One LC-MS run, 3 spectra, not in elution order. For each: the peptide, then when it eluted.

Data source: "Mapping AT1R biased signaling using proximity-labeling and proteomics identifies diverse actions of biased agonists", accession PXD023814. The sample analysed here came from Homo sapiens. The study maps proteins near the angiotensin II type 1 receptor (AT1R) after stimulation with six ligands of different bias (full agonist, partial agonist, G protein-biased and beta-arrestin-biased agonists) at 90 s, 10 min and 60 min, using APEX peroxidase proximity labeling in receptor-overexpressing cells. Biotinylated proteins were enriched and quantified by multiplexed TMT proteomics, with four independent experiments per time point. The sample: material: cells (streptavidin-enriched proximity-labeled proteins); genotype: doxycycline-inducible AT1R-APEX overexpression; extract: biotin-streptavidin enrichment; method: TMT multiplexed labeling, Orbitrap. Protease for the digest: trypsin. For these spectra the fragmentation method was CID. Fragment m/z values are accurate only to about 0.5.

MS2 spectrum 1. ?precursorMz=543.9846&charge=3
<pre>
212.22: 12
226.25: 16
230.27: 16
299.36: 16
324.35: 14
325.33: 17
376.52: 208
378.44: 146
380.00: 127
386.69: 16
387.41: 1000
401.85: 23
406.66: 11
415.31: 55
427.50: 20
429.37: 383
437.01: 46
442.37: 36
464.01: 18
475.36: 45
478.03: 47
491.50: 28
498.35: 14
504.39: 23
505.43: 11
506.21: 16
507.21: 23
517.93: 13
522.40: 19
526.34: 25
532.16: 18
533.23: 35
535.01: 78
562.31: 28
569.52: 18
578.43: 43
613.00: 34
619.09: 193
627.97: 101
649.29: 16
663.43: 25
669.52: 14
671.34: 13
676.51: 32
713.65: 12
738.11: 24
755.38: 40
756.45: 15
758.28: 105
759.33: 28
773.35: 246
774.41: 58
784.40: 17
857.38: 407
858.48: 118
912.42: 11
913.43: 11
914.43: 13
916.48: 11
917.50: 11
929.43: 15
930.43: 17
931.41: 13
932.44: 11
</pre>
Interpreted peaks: 378.44 (y6-H2O²⁺) | 387.41 (y6²⁺) | 429.37 (b6²⁺) | 437.01 (y7²⁺) | 475.36 (y2) | 533.23 (b3) | 535.01 (b9²⁺) | 562.31 (y3) | 578.43 (b10²⁺) | 619.09 (y4 or b11-H2O²⁺) | 627.97 (b11²⁺) | 676.51 (y5) | 755.38 (y6-H2O) | 756.45 (y6-H2O M+1) | 758.28 (b5) | 759.33 (b5 M+1) | 773.35 (y6) | 774.41 (y6 M+1) | 857.38 (b6) | 858.48 (b6 M+1)
Proposed sequence: [+229.1629]-ATMPQVPGGSVK[+229.1629] - high
tR = 34.4 min

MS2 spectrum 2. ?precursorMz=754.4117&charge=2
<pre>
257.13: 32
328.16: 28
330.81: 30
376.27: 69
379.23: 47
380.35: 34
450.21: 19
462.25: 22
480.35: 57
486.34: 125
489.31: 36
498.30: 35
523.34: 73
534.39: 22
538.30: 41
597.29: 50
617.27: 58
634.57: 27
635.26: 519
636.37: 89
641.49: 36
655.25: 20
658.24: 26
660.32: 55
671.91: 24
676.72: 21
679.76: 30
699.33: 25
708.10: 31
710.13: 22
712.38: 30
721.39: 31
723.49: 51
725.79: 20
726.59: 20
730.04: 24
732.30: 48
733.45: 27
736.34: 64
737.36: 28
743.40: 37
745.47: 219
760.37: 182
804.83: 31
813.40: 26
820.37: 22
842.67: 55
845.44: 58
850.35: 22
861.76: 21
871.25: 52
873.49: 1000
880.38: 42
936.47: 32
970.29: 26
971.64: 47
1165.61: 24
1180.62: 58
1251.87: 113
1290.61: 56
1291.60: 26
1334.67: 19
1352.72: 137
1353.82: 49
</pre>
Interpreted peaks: 257.13 (y2) | 328.16 (y3) | 450.21 (b2) | 538.30 (y5) | 597.29 (b3) | 617.27 (y6-H2O) | 635.26 (y6) | 636.37 (y6 M+1) | 732.30 (a4) | 745.47 (precursor-H2O²⁺) | 760.37 (b4) | 845.44 (a5) | 873.49 (b5) | 1180.62 (b8) | 1334.67 (b10-H2O) | 1352.72 (b10) | 1353.82 (b10 M+1)
Proposed sequence: [+229.1629]-GYFYIPPLATH - high
tR = 65.9 min

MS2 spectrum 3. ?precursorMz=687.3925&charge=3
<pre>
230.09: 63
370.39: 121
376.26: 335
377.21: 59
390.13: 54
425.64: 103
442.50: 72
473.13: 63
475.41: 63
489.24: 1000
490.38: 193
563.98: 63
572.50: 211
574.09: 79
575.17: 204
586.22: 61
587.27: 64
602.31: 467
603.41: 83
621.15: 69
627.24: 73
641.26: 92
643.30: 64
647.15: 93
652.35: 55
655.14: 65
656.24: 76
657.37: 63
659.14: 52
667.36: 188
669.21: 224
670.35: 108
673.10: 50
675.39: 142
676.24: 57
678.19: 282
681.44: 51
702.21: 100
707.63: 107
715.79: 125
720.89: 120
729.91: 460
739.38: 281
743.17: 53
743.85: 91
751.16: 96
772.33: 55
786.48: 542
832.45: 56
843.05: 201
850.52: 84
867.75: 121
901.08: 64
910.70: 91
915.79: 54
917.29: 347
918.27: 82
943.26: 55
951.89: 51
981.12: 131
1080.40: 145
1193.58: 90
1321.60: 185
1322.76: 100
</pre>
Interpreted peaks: 370.39 (y4²⁺) | 376.26 (y1) | 377.21 (y1 M+1) | 489.24 (y2) | 490.38 (y2 M+1) | 572.50 (y7²⁺) | 575.17 (b3) | 602.31 (y3) | 603.41 (y3 M+1) | 652.35 (b9-H2O²⁺) | 681.44 (precursor-H2O³⁺) | 720.89 (b10-H2O²⁺) | 729.91 (b10²⁺) | 739.38 (y4) | 743.85 (y10²⁺) | 786.48 (b11²⁺) | 843.05 (b12²⁺) | 850.52 (y12²⁺) | 917.29 (b6) | 918.27 (b6 M+1) | 1080.40 (b7) | 1193.58 (b8) | 1321.60 (b9) | 1322.76 (b9 M+1)
Proposed sequence: [+229.1629]-MVDLNDYLQHILK[+229.1629] - high
tR = 89.5 min